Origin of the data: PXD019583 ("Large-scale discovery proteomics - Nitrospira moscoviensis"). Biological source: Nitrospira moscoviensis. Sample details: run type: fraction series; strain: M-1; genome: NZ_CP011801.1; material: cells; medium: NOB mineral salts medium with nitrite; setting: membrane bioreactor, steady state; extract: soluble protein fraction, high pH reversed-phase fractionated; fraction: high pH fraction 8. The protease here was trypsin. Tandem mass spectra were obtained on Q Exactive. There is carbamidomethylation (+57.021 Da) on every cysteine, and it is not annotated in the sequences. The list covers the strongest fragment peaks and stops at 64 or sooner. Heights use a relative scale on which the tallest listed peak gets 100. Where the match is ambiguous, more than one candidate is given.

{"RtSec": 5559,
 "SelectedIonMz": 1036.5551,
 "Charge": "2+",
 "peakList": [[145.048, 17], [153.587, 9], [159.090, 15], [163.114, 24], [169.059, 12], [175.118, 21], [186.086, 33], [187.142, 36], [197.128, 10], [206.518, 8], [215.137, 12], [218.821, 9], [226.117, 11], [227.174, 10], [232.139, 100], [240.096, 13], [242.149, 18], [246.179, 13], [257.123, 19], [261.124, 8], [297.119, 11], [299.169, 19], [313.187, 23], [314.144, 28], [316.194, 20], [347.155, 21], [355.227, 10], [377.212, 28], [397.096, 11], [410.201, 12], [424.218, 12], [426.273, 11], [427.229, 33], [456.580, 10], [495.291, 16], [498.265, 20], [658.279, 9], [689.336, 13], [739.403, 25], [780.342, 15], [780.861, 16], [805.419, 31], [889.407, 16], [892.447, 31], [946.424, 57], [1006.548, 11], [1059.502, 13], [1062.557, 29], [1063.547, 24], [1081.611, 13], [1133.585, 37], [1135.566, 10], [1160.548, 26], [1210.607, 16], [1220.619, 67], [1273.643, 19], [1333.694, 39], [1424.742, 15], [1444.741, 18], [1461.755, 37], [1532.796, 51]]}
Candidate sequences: {"IGQQLAQLSAGLSPTLFDGR": 0.99}
Molecular formula: C91H150N26O29
Monoisotopic mass: 2071.1062 Da
Precursor error: -5.1 ppm
Explained intensity: 55%
Cleavages seen: 12 of 19
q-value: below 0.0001
Protein: Bifunctional protein PutA (putA, A0A0K2GCA8)
Taxon: Nitrospira moscoviensis
Order not fixed by the main ion series: I1-Q3, G11-L12, P14-D18
Interpreted peaks: 175.118 y1; 186.086 int(GQ); 187.142 int(TL-CO); 197.128 int(TL-H2O); 215.137 int(TL); 232.139 y2; 242.149 int(QL); 257.123 int(QQ); 299.169 b3; 313.187 int(QLA); 314.144 int(GQQ); 410.201 b4-NH3; 427.229 b4; 739.403 b7; 805.419 y7; 892.447 y8; 1062.557 y10; 1133.585 y11; 1220.619 y12; 1333.694 y13; 1444.741 y14-NH3; 1461.755 y14; 1532.796 y15
Probably mixed in: YNSRPAPGTGDTDNLYLITLGYSFDTTR (3+), giving 377.212 y3; 689.336 b6; 946.424 y8; 1059.502 y9; 1160.548 y10